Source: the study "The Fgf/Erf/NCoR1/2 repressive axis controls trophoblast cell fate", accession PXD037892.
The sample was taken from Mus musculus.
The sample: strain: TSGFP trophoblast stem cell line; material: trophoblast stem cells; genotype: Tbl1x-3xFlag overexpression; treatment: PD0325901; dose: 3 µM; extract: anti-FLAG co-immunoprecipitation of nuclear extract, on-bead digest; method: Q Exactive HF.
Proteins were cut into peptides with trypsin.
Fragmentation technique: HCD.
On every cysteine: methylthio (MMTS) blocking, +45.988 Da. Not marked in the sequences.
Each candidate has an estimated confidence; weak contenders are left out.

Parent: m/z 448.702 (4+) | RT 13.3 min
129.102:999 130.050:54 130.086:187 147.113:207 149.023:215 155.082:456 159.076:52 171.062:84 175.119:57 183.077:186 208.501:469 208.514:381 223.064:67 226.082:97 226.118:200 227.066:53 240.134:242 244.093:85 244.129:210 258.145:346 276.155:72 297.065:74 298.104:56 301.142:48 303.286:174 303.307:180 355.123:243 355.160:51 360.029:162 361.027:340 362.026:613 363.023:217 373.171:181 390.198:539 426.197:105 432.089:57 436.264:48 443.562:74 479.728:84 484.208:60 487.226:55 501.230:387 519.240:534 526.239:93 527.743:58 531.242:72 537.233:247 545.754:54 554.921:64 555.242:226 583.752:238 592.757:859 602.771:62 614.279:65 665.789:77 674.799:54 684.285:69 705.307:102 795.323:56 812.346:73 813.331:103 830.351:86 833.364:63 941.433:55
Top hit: EADKEEEKQDAENEK [confident]
Modified residues: none
Elemental formula: C71H114N20O34
Bond coverage: 10 of 14
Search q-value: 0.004
Source protein: Nuclear receptor corepressor 2 (Ncor2, Q9WU42)
Species: Mus musculus
Measured neutral mass: 1790.779 Da
Order not shown by the fragments: D3-K4, E7-K8, D10-A11
Ion assignments: 129.102 y1-H2O | 130.086 y1-NH3 | 147.113 y1 | 183.077 b2-H2O | 244.093 QD internal | 244.129 DK internal | 258.145 y2-H2O | 276.155 y2 | 298.104 b3-H2O | 373.171 y3-NH3 | 390.198 y3 | 426.197 b4-H2O | 501.230 y4-H2O | 519.240 y4 | 531.242 y13^3 | 545.754 y9^2 | 554.921 y14^3 | 555.242 b5-H2O | 592.757 b10-H2O^2 | 665.789 y11-H2O^2 | 674.799 y11^2 | 684.285 b6-H2O | 705.307 y6 | 813.331 b7-H2O | 833.364 y7